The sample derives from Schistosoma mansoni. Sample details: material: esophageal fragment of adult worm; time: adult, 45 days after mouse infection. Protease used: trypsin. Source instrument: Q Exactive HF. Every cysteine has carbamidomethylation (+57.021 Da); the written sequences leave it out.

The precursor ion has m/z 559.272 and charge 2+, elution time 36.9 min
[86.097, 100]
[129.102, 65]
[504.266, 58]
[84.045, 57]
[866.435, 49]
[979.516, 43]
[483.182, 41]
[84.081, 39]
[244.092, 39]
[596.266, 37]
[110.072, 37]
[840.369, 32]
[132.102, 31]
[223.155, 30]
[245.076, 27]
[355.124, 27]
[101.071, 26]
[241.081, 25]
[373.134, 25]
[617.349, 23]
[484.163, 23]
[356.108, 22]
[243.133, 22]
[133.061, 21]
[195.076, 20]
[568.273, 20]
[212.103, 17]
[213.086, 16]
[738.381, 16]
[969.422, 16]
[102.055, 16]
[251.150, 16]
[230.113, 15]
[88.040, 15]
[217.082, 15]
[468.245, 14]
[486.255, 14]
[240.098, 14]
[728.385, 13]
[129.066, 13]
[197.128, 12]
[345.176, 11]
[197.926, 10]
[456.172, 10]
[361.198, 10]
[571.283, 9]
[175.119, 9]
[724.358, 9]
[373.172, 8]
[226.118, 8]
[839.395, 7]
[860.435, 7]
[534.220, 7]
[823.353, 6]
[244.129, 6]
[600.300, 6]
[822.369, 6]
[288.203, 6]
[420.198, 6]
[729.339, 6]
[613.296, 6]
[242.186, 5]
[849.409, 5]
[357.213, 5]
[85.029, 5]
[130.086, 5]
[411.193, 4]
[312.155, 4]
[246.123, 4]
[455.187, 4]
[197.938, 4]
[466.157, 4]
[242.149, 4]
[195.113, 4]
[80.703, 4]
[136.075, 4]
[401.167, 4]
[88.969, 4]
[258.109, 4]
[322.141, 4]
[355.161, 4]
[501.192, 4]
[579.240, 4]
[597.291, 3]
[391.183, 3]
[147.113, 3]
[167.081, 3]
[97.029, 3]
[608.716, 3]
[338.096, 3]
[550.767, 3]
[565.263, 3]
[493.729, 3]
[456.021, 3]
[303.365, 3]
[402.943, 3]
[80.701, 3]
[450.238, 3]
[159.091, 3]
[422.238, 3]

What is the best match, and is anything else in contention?
QEDQIKDEL
Probability: 0.99

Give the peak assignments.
{"y1": 132.102, "y4": 504.266, "y5": 617.349, "y7": 860.435, "b2": 258.109, "b3": 373.134, "b4": 501.192, "b8^2": 493.729, "y2-18": 243.133, "y4-18": 486.255, "y6-17": 728.385, "b2-18": 240.098, "b2-17": 241.081, "b3-18": 355.124, "b3-17": 356.108, "b4-18": 483.182, "b4-17": 484.163, "b5-18": 596.266, "b6-18": 724.358, "b7-18": 839.395, "b7-17": 840.369, "b7-18^2": 420.198, "b8-17": 969.422, "a1": 101.071, "a2": 230.113, "int. ED-28": 217.082, "int. QI": 242.149, "int. IK": 242.186, "int. DQ": 244.092, "int. KD": 244.129, "int. ED": 245.076, "int. KDE-18": 355.161, "int. IKD": 357.213, "int. KDE": 373.172, "imm. E-18": 84.045, "imm. K-17": 84.081, "imm. L/I": 86.097, "imm. D": 88.040, "imm. E": 102.055}

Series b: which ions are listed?
b2, b3, b4 and b8.

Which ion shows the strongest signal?
m/z 86.097 is labelled imm. L/I, which refers to the immonium ion of leucine or isoleucine.

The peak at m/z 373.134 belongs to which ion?
The ion b3 accounts for m/z 373.134: the first 3 residues (QED), charge 1+.

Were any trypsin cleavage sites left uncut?
Cleavage was missed after K6, for a total of 1.